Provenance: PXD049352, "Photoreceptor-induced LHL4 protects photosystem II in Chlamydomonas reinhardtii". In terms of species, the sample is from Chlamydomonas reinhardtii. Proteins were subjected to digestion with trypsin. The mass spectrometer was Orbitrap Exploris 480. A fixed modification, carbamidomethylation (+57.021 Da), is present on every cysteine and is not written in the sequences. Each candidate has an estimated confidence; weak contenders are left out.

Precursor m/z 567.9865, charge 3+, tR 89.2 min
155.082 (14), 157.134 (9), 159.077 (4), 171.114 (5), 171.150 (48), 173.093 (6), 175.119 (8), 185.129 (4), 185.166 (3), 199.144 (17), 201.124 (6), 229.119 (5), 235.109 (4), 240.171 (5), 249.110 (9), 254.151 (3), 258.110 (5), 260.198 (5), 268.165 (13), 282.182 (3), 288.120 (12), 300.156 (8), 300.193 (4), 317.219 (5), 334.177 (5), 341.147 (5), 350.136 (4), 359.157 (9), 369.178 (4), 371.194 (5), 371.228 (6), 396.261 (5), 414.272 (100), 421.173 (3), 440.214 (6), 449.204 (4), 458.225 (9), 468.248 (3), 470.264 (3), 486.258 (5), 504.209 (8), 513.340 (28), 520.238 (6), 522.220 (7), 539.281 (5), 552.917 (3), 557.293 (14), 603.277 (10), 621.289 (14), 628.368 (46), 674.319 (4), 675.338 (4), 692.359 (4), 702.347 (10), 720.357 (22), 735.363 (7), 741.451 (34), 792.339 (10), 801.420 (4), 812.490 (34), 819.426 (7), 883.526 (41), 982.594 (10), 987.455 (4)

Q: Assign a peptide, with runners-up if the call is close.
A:
  VVTADAYVAALDVPGIK | secure, 99%

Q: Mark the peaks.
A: 155.08 = internal PG | 157.13 = internal AL-CO | 171.11 = internal VA | 171.15 = a2 | 173.09 = internal TA | 185.13 = internal AL | 199.14 = b2 | 201.12 = internal VT | 229.12 = internal LD | 235.11 = internal AY | 254.15 = internal VPG | 258.11 = internal ADA | 260.20 = y2 | 268.17 = internal PGI | 282.18 = b3-H2O | 288.12 = internal TAD | 300.16 = internal ALD | 300.19 = b3 | 317.22 = y3 | 334.18 = internal AYV | 350.14 = internal DAY | 359.16 = internal TADA | 369.18 = internal DVPG | 371.19 = internal AALD | 371.23 = b4 | 396.26 = y4-H2O | 414.27 = y4 | 421.17 = internal ADAY | 449.20 = internal DAYV | 468.25 = b5-H2O | 486.26 = b5 | 513.34 = y5 | 539.28 = b6-H2O | 557.29 = b6 | 628.37 = y6 | 692.36 = a7 | 702.35 = b7-H2O | 720.36 = b7 | 741.45 = y7 | 801.42 = b8-H2O | 812.49 = y8 | 819.43 = b8 | 883.53 = y9 | 982.59 = y10

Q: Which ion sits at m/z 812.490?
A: m/z 812.490 is y8: the last 8 residues (ALDVPGIK), charge 1+.

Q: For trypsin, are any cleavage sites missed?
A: Zero missed sites.

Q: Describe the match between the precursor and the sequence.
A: Calculated m/z 567.9856 implies an error of +1.6 ppm.